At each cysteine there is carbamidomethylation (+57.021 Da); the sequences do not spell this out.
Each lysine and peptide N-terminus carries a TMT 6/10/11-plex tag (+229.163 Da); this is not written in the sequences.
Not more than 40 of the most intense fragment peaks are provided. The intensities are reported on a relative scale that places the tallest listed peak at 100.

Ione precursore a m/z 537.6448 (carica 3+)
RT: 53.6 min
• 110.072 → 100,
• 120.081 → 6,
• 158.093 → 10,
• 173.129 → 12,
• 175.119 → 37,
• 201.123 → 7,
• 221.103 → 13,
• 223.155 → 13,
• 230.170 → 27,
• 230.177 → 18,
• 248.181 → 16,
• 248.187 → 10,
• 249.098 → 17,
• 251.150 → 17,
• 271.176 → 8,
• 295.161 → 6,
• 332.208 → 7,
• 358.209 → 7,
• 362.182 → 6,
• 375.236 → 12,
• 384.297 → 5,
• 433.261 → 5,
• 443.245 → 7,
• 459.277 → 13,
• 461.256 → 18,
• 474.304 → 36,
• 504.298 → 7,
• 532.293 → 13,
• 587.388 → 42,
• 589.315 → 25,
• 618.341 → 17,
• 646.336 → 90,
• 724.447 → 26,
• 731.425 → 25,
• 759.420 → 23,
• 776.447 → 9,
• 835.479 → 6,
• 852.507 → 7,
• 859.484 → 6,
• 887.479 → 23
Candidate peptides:
- GSSAGGLQHLVSIR, probability 99%
Monoisotopic mass: 1609.9103 Da | Precursor mass error: +1.4 ppm | Cleavages seen: 10 of 13 | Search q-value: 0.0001 | Protein match: Receptor-type tyrosine-protein phosphatase F (PTPRF, P10586) | Location: 1081-1094 | Taxon: Homo sapiens
Ion assignments: immonium H at 110.07; y1-NH3 at 158.09; internal-SI-CO at 173.13; y1 at 175.12; internal-SI at 201.12; internal-HL-CO at 223.16; intact tag at 230.17; internal-HL at 251.15; y2-NH3 at 271.18; y3-NH3 at 358.21; y3 at 375.24; a3 at 433.26; b3-H2O at 443.25; b3 at 461.26; y4 at 474.30; a4 at 504.30; b4 at 532.29; y5 at 587.39; b5 at 589.32; a6 at 618.34; b6 at 646.34; y6 at 724.45; a7 at 731.43; b7 at 759.42; y7-NH3 at 835.48; y7 at 852.51; a8 at 859.48; b8 at 887.48

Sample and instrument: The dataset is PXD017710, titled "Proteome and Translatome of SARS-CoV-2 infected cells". This sample is of Homo sapiens origin. Sample details: run type: fraction series; material: cells; fraction: 8. The enzyme used for digestion was trypsin. MS/MS on Q Exactive HF, fragmentation by HCD.